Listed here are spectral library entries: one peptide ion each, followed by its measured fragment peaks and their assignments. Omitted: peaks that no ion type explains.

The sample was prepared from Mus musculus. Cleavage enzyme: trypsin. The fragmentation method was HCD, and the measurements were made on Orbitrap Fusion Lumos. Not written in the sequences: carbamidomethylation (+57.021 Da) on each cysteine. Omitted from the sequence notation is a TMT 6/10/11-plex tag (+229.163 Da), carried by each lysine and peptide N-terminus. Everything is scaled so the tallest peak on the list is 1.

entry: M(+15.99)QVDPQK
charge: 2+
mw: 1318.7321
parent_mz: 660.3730
Ion m/z	RA	ion
230.170	0.15	intact tag
376.276	0.10	y1
377.206	0.02	b1
441.266	0.07	b2-CH4SO
486.324	0.01	y2-H2O
504.335	0.02	y2
505.265	0.02	b2
540.335	0.04	b3-CH4SO
583.377	0.02	y3-H2O
601.387	0.71	y3
604.333	0.01	b3
628.375	1.00	p-CH4SO 2+
655.362	0.55	b4-CH4SO
716.414	0.06	y4
719.360	0.07	b4
815.482	0.03	y5
880.473	0.02	b6-CH4SO
926.513	0.02	y6-NH3
943.541	0.04	y6
Confidence: 99%